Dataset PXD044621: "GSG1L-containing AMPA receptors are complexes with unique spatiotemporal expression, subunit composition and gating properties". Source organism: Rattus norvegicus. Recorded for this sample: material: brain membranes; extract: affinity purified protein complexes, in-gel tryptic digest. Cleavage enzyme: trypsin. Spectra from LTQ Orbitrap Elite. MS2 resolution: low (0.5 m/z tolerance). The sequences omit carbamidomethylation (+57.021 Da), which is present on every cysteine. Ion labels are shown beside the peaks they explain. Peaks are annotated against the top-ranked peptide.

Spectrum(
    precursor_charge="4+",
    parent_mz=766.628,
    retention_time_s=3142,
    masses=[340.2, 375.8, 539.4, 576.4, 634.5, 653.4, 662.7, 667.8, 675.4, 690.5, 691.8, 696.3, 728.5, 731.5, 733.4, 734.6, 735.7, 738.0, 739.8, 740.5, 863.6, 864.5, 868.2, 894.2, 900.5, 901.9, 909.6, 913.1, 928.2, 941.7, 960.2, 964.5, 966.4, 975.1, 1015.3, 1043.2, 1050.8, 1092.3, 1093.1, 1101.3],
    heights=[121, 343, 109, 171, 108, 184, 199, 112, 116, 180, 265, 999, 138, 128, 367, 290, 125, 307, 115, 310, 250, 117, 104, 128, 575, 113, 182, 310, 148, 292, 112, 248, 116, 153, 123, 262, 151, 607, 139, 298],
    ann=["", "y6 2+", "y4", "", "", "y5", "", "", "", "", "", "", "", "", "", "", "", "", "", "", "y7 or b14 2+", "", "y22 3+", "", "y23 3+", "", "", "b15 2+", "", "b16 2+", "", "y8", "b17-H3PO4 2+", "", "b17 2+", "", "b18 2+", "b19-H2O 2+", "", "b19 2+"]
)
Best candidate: LAT[Phospho]PEDKQDIDKQYVGFATLPNQVHR (75%)
Measured neutral mass: 3062.483 Da